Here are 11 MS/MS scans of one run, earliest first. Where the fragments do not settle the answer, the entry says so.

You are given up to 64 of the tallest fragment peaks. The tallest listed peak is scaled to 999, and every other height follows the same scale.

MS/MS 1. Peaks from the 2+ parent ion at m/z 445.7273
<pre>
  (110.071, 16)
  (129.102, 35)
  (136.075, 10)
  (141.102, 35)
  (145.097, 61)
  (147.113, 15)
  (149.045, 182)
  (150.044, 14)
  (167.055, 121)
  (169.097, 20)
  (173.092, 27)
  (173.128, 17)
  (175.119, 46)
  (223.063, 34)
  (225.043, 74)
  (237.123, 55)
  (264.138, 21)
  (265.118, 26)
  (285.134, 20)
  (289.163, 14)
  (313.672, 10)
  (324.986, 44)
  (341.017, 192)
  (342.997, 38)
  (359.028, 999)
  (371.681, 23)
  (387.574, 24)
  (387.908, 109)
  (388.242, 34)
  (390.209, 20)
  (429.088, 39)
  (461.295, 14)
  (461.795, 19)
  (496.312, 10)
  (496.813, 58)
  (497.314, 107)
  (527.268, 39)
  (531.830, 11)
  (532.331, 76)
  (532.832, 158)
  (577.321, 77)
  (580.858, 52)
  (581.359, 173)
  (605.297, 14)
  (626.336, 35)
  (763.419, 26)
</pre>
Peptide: TYVHSQR [likely, 65%]; something else [long shot, 35%]
Precursor neutral mass: 889.440 Da
Fragment ions:
110.07: imm H
136.08: imm Y
175.12: y1
237.12: a2
264.14: y4++
265.12: b2
313.67: y5++
390.21: y3
527.27: y4
626.34: y5

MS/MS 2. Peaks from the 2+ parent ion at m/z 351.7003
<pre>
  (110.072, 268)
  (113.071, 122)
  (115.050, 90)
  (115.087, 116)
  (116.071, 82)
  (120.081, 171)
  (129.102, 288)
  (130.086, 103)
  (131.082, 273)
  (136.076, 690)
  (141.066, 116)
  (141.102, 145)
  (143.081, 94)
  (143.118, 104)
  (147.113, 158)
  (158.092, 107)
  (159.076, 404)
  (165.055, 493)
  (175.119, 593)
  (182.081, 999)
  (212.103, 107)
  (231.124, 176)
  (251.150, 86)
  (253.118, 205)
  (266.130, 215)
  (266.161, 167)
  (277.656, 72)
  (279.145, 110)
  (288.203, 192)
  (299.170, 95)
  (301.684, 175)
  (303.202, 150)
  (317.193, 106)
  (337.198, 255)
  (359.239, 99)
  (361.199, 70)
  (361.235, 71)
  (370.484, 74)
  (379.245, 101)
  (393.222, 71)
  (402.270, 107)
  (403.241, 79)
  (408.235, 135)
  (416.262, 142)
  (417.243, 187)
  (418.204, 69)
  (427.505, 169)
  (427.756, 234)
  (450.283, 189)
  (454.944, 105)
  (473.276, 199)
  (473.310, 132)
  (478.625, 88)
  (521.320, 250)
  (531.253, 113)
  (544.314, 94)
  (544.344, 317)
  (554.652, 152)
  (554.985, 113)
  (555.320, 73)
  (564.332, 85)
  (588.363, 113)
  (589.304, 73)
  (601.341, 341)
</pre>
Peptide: TGANALR [very likely, 90%]
Modified residues: none
Calculated monoisotopic mass: 701.3820 Da
Precursor neutral mass: 701.386 Da
Fragment ions:
131.08: a2
141.07: b2-H2O
158.09: y1-NH3
159.08: b2
175.12: y1
212.10: b3-H2O
288.20: y2
299.17: int NAL
359.24: y3
601.34: y6

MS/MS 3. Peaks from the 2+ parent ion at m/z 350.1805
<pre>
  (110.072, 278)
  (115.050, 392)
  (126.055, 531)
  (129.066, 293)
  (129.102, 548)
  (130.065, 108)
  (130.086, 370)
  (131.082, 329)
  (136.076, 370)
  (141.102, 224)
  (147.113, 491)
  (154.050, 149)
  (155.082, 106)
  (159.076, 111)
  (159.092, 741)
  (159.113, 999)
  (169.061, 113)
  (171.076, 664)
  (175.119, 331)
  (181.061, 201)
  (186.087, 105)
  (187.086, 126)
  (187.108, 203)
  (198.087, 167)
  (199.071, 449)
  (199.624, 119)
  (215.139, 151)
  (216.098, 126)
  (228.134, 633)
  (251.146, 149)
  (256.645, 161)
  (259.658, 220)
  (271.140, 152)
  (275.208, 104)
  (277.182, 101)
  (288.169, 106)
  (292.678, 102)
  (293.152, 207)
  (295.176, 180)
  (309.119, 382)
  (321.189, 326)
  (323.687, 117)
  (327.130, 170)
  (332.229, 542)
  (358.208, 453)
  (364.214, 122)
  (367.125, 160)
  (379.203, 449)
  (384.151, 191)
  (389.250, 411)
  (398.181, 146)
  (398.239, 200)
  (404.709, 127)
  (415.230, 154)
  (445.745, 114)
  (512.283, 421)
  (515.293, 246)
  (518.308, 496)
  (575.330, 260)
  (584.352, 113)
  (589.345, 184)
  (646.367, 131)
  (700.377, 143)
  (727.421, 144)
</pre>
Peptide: not identified
Precursor neutral mass: 698.346 Da

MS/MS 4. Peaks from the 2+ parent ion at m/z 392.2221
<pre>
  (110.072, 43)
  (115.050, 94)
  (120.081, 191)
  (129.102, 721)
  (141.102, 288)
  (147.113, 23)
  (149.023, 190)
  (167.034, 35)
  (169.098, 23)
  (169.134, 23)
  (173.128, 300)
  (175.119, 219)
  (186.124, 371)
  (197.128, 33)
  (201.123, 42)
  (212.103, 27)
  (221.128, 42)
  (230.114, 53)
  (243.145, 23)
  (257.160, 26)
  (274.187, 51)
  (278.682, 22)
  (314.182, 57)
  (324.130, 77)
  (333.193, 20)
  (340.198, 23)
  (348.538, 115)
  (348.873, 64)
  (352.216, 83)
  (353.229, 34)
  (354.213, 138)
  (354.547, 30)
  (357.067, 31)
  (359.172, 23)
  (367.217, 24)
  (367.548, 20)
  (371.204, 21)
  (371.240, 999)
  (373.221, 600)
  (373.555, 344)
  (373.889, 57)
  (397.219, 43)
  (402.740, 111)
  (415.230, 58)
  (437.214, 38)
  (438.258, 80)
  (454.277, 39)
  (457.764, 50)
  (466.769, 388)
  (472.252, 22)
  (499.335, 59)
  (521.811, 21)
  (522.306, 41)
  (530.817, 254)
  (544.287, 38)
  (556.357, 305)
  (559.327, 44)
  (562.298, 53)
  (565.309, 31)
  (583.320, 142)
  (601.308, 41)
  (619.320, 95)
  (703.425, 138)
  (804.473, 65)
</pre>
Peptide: SLEGHIK [long shot, 35%]; something else [likely, 65%]
Precursor neutral mass: 782.430 Da
Fragment ions:
110.07: imm H
129.10: y1-H2O
147.11: y1
173.13: a2
201.12: b2
340.20: y6-NH3++
454.28: y4
565.31: y5-H2O
583.32: y5
619.32: b6-H2O

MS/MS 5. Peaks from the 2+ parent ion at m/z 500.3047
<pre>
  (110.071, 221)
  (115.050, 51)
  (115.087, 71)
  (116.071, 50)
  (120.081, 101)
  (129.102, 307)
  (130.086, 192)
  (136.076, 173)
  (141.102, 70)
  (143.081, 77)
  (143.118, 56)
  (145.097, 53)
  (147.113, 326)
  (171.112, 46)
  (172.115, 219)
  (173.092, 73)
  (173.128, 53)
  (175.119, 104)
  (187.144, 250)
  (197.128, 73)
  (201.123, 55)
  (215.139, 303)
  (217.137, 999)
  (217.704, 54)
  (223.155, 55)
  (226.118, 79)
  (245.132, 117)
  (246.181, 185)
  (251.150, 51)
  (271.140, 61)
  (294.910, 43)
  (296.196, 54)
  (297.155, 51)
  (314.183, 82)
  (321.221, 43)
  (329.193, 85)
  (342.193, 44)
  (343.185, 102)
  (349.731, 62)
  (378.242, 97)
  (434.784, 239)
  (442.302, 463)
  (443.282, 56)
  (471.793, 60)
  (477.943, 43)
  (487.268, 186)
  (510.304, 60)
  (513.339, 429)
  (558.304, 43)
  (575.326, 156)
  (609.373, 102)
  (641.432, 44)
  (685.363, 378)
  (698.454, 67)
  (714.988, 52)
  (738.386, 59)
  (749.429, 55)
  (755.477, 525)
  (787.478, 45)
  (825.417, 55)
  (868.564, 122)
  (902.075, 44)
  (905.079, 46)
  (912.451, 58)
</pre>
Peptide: unknown
Precursor neutral mass: 998.595 Da

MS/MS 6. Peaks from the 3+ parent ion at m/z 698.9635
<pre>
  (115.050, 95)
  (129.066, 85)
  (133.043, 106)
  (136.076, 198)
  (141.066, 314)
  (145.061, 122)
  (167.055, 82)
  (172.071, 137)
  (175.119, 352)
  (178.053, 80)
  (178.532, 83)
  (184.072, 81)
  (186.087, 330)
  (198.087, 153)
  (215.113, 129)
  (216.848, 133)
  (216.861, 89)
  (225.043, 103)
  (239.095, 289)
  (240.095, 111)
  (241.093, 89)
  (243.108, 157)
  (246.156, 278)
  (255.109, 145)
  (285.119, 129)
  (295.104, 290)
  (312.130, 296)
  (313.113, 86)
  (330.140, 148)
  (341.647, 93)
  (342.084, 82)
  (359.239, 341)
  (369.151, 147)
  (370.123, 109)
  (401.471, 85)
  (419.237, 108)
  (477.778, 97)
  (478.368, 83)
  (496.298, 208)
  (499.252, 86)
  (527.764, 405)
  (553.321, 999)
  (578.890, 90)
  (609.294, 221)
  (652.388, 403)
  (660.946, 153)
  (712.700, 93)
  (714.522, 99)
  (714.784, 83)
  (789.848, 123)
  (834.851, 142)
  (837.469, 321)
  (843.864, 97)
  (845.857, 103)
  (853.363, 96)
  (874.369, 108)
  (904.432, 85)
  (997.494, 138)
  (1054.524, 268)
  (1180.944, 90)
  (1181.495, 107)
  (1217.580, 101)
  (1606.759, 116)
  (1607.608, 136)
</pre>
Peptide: not identified
Precursor neutral mass: 2093.869 Da

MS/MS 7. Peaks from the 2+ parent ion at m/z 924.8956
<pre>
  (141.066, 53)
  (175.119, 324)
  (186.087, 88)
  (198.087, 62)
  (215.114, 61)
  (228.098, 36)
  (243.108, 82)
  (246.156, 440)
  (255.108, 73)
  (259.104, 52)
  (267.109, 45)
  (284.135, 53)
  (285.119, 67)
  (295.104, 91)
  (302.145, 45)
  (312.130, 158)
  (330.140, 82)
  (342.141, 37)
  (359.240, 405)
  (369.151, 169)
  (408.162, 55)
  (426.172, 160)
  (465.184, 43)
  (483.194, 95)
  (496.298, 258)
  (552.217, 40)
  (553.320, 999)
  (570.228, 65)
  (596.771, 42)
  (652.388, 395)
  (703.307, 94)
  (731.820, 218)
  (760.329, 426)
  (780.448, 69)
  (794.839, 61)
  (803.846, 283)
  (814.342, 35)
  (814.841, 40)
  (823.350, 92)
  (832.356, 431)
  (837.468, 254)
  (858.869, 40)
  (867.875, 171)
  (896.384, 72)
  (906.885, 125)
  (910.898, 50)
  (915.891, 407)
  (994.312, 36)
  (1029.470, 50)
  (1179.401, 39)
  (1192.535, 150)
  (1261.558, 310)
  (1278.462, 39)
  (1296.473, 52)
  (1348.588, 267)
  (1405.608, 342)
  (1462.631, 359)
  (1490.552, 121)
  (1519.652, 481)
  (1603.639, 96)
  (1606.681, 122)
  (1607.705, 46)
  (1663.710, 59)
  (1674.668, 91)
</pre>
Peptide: none found
Precursor neutral mass: 1847.777 Da

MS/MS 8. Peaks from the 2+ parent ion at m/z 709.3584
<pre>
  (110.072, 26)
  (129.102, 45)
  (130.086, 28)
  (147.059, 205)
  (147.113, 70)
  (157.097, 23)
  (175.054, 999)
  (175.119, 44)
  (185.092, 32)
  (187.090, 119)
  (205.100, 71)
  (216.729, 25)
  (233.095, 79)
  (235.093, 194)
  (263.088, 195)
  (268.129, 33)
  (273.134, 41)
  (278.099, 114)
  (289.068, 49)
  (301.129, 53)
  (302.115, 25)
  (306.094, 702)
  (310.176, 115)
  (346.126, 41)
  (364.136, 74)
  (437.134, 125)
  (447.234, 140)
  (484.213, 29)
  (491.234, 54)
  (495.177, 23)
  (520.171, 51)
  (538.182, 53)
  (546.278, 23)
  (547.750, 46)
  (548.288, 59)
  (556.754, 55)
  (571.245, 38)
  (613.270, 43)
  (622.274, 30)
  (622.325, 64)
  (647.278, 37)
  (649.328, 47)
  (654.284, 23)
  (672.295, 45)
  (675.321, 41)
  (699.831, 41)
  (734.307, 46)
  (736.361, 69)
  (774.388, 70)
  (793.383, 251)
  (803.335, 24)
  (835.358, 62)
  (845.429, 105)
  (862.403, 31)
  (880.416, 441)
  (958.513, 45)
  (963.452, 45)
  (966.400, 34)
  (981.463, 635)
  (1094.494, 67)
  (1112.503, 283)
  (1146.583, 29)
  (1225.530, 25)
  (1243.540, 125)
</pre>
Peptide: no reliable match
Precursor neutral mass: 1416.702 Da

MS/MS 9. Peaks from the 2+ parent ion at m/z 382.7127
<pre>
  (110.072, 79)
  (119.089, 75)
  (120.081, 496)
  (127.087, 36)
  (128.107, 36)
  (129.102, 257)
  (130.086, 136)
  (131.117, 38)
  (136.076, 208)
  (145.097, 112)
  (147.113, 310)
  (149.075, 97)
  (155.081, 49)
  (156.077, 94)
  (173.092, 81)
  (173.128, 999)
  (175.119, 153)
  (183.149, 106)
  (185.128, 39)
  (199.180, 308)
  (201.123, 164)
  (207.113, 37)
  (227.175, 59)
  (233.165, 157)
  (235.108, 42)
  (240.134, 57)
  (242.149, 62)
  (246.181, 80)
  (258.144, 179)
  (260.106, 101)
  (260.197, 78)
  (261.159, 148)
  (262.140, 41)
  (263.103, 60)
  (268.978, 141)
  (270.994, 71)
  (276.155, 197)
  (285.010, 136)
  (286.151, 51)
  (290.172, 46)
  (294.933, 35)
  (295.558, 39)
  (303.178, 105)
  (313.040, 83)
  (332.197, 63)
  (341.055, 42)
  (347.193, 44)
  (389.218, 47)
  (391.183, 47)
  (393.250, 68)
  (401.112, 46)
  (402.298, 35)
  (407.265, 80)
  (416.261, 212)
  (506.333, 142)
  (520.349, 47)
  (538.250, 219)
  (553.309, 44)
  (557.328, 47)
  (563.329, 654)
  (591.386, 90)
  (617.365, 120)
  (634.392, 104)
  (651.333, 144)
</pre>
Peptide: none found
Precursor neutral mass: 763.411 Da

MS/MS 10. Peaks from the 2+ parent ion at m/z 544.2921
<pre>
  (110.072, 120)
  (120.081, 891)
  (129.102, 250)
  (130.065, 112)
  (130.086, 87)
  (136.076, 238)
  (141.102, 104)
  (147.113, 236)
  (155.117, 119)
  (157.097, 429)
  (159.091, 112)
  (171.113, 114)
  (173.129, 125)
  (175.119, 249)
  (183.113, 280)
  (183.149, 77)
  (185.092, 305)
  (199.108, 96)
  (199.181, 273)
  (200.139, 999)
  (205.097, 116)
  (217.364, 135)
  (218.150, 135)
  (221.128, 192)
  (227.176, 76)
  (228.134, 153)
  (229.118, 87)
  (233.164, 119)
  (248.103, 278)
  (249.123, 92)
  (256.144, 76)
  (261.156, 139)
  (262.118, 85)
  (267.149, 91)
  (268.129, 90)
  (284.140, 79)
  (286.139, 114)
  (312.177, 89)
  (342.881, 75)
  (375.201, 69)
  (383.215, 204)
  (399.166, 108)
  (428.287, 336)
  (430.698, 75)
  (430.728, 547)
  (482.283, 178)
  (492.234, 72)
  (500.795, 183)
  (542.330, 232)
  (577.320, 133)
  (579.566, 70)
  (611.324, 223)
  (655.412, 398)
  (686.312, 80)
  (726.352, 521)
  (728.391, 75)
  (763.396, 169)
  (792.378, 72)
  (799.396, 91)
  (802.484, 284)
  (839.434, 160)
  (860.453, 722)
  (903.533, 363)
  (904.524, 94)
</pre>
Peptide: NLPWDTTLK [likely, 70%]; something else [long shot, 30%]
Precursor neutral mass: 1086.570 Da
Fragment ions:
129.10: y1-H2O
130.09: y1-NH3
147.11: y1
159.09: imm W
200.14: a2
228.13: b2
399.17: int PWD
430.73: y7++
577.32: y5
763.40: y6
860.45: y7

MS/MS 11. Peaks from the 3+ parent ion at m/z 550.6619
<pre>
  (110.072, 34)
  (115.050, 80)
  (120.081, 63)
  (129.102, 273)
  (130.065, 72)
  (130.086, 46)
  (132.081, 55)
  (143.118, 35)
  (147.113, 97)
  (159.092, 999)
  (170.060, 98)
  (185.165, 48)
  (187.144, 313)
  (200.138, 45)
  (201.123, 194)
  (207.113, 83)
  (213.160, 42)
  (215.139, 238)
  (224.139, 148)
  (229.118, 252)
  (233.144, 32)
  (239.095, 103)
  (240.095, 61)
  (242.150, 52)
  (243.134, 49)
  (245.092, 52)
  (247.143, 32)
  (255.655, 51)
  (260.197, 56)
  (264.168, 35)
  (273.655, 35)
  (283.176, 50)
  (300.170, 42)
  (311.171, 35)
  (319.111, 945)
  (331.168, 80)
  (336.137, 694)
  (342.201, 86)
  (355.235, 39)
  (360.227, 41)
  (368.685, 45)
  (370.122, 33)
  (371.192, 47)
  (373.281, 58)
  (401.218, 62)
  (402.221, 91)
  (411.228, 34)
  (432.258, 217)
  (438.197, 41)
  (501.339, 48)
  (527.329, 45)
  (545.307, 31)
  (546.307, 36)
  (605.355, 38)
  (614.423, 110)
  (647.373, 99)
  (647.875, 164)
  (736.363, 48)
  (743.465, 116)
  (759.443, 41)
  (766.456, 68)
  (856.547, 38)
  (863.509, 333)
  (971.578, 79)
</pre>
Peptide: VELVFAKPPAAPLAAR [likely, 75%]; something else [long shot, 25%]
Precursor neutral mass: 1648.964 Da
Fragment ions:
120.08: imm F
201.12: a2
229.12: b2
255.66: y5-NH3++
264.17: y5++
342.20: b3
432.26: y9++
527.33: y5
605.36: y12++
766.46: y8
863.51: y9

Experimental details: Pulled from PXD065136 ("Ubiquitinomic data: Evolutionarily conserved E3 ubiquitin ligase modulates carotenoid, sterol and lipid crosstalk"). organism=Phaffia rhodozyma. Proteins were extracted from 12 h cultures in urea buffer, alkylated with iodoacetamide, digested with trypsin and desalted on C18. K-ε-GG peptides were enriched by antibody. Analysis used nanoLC C18 on a Q Exactive HF-X in positive mode, DDA top20 with HCD. Sample conditions: strain: CBS 6938; genotype: wild type; material: cells; time: 12 h culture; extract: K-ε-GG ubiquitin remnant peptide enrichment. Peptides were produced with trypsin as the protease. These are HCD spectra acquired on Q Exactive HF-X.